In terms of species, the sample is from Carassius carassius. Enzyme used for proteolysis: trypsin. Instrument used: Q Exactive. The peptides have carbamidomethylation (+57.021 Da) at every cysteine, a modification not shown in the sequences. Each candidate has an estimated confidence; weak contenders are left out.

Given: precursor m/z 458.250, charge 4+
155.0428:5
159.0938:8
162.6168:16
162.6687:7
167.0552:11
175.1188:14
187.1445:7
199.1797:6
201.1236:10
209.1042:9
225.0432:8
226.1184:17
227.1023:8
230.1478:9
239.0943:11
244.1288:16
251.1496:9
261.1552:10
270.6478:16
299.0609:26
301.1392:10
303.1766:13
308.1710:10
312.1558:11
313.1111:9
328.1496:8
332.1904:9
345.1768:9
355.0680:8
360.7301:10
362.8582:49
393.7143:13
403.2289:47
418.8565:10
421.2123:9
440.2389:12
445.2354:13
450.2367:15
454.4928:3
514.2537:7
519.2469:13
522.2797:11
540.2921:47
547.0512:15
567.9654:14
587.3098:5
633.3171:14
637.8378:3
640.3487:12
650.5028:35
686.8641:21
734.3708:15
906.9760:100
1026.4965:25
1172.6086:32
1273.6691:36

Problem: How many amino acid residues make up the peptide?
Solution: Number of residues: 16.

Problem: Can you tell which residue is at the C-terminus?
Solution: Lysine, i.e. K.

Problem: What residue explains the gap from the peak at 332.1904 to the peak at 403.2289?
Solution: Difference 71.0385, in line with alanine (A) (residue mass 71.0371).

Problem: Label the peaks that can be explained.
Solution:
y2+ +NK	261.1552
y3+ +A	332.1904
y4+ +A	403.2289
y5+ +H	540.2921
y5++	270.6478
y7++ +FV	393.7143
y10+ +KEE	1172.6086
y12++ +VT	686.8641
y15+++ +DTL	567.9654
b2+ +KD	244.1288
b3+ +T	345.1768
y9-H2O+	1026.4965
b2-H2O+	226.1184
b2-NH3+	227.1023
b3-NH3+	328.1496
b10-H2O++	587.3098
int. VHA	308.1710

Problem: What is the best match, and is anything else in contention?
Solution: KDTLVTKEEFVHAANK, probability 99%